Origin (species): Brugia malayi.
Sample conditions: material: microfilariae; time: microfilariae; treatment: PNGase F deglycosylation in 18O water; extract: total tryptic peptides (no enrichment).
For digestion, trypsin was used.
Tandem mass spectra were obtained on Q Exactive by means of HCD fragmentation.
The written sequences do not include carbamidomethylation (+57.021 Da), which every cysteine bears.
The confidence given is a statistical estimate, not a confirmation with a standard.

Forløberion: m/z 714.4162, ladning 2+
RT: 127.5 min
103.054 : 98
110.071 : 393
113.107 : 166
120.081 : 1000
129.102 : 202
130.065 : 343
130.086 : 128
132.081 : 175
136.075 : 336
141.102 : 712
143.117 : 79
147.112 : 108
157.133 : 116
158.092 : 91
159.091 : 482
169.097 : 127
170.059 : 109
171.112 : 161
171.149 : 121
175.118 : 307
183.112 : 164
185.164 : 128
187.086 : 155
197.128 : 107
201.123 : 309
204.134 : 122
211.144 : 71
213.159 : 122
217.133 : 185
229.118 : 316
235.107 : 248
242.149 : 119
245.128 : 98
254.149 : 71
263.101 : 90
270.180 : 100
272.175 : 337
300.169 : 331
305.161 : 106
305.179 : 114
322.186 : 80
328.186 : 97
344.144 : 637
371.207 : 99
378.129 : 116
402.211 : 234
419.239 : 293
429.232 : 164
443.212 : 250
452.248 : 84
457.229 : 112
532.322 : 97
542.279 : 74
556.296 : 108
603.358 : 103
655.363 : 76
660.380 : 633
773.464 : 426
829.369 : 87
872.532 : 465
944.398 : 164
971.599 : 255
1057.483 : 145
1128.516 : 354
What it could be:
1. IDDIVVLGALPFR (very high, 99%)
Formula: C67H110N16O18
Precursor error: -0.4 ppm
Backbone bonds with an ion: 11 of 12
Protein match: Phosphatidylglycerophosphatase and protein-tyrosine phosphatase 1 (Bm3672, A0A0J9XXU9)
Location: 31-43
Species: Brugia malayi
Neutral mass: 1426.818 Da
Order not shown by the fragments: I1-D2
Peak annotations: immonium F (120.081), b3 (344.144), y6 (660.380), y8 (872.532), y7 (773.464), b2 (229.118), a2 (201.123), y1 (175.118), y3 (419.239), y9 (971.599), DDIV internal (443.212), y3-NH3 (402.211), PF-CO internal (217.133), a4 (429.232), LG internal (171.112), IV-CO internal (185.164), IV internal (213.159), LGA internal (242.149), b4 (457.229), b5 (556.296), y2-NH3 (305.161), y5 (603.358), VLG internal (270.180), PF internal (245.128), y4 (532.322), DIV internal (328.186), y1-NH3 (158.092), y2 (322.186), LG-CO internal (143.117), b6 (655.363), LP internal (211.144)